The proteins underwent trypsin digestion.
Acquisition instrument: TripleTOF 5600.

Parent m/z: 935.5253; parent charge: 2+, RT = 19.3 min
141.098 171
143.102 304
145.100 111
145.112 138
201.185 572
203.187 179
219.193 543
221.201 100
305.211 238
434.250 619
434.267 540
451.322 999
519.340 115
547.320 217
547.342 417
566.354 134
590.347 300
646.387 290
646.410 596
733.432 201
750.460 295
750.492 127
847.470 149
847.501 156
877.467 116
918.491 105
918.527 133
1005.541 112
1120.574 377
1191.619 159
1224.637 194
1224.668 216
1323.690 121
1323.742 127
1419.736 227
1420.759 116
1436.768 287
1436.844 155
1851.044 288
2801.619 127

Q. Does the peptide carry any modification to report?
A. Yes, specifically an iTRAQ 8-plex tag on the N-terminus and an iTRAQ 8-plex tag on K12.

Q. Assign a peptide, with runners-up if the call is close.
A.
#1 [iTRAQ8plex]-ELVSNASDALDK[iTRAQ8plex] [near certain]

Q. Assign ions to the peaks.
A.
305.211,whole tag
434.250,b1
451.322,y1
519.340,a2
547.342,b2
566.354,y2
646.410,b3
733.432,b4
750.460,y4
847.470,b5
918.527,b6
1005.541,b7
1120.574,b8
1191.619,b9
1224.637,y9
1323.690,y10
1419.736,b11
1436.768,y11

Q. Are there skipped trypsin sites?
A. It has none.

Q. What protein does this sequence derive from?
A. Histidine kinase/HSP90-like ATPase domain-containing protein (Ahy_B05g076766, A0A444Z3X1), residues 115 to 126 (other genes whose proteins hold it: 1).